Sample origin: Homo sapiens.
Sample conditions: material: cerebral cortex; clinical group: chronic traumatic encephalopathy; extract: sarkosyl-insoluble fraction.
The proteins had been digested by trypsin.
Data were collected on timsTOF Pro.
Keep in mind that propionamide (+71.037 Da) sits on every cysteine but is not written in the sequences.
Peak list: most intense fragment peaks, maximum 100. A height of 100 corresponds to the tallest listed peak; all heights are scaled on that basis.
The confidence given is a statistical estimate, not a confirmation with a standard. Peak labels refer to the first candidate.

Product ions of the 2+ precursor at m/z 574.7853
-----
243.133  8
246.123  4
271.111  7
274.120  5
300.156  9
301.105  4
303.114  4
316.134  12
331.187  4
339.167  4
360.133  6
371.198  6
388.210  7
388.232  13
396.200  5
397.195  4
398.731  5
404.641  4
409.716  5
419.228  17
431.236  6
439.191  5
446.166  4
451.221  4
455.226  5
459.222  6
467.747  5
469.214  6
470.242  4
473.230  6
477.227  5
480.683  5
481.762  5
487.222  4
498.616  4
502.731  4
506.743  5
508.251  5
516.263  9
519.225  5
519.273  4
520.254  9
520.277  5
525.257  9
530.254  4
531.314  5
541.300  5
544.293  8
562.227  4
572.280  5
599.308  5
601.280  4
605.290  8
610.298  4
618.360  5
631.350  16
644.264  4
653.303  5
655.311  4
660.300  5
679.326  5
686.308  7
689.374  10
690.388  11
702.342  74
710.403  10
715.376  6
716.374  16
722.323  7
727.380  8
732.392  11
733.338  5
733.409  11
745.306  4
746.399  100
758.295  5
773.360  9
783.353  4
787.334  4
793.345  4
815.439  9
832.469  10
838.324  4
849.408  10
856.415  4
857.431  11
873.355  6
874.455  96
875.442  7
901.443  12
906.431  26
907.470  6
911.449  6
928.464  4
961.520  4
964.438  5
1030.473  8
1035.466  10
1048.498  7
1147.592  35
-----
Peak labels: 477.227 [y4]; 605.290 [y5]; 702.342 [y6]; 849.408 [y7]; 906.431 [y8]; 1035.466 [y9]; 243.133 [b2]; 300.156 [b3]; 459.222 [y4-18]; 655.311 [b6-17]; 783.353 [b7-18]
Candidate: LEGFPQENSK, 99%
Theoretical neutral mass: 1147.5510 Da
Cleavages seen: 6 of 9
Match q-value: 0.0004
Organism: Homo sapiens
Order not shown by the fragments: E7-K10